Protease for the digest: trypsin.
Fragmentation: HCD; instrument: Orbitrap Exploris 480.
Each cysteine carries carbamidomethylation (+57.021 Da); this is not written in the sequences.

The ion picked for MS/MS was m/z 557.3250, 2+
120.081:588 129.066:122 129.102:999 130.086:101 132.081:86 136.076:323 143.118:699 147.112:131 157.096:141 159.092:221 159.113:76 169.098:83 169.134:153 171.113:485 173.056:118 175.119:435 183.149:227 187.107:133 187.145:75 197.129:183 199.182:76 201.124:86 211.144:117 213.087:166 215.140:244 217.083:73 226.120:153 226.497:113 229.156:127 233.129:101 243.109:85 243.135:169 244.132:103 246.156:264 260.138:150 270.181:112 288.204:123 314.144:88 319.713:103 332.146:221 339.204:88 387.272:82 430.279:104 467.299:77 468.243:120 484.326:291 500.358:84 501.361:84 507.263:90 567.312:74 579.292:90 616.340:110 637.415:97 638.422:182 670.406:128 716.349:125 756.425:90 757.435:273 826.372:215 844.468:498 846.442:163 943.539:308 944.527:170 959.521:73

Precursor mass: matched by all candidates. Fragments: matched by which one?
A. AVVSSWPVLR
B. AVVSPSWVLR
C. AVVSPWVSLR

(A)

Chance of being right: 0.99
Peaks accounted for: a2 = 143.118, W immonium = 159.092, b2 = 171.113, y1 = 175.119, b3 = 270.181, y2 = 288.204, b4-H2O = 339.204, y3 = 387.272, y4-NH3 = 467.299, y4 = 484.326, y5 = 670.406, y6 = 757.435, y7 = 844.468, y8 = 943.539